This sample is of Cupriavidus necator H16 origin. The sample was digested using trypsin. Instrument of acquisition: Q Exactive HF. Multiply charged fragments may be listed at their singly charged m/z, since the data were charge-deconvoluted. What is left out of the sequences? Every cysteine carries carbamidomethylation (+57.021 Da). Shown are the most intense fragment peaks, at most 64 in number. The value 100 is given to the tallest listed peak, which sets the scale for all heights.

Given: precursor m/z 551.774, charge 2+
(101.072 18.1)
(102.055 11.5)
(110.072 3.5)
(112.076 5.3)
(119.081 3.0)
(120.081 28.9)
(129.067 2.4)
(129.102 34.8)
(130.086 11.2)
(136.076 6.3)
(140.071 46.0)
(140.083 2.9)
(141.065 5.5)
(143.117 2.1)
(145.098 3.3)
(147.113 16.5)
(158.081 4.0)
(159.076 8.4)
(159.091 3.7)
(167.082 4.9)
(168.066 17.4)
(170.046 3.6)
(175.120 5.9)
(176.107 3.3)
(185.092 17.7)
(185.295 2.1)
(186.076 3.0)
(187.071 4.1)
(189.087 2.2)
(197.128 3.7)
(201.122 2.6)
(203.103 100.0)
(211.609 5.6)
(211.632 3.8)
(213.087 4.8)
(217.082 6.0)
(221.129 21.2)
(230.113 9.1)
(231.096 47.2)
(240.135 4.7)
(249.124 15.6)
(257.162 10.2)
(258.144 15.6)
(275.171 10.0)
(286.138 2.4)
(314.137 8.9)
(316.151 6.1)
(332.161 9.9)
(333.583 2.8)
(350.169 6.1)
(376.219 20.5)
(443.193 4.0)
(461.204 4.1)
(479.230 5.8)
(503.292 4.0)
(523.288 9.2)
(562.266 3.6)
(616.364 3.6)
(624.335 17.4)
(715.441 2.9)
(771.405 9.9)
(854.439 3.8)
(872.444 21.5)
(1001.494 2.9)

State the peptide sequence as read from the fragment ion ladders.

Precursor m/z 551.774, charge 2+, neutral mass 1101.533 Da.

y ions: C-terminus first, starting mass water plus a proton (19.018):
y1 147.113: +128.095 = K
y2 275.171: +128.058 = Q
y3 376.219: +101.048 = T
y4 523.288: +147.069 = F
y5 624.335: +101.047 = T
y6 771.405: +147.070 = F
y7 872.444: +101.039 = T
y8 1001.494: +129.050 = E
Delta (MH+ - last y): 101.05 = T

Sequence matched: TETFTFTQK (theoretical mass 1101.534 Da).

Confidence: 0.99
What each peak is: 101.072 = imm(Q), 102.055 = imm(E), 120.081 = imm(F), 129.102 = y1-H2O, 130.086 = y1-NH3, 147.113 = y1, 203.103 = a2, 213.087 = b2-H2O, 221.129 = int(TF-CO), 230.113 = int(TQ), 231.096 = b2, 249.124 = int(TF), 257.162 = y2-H2O, 258.144 = y2-NH3, 275.171 = y2, 314.137 = b3-H2O, 332.161 = int(TFT-H2O), 350.169 = int(TFT), 376.219 = y3, 461.204 = b4-H2O, 523.288 = y4, 624.335 = y5, 771.405 = y6, 854.439 = y7-H2O, 872.444 = y7, 1001.494 = y8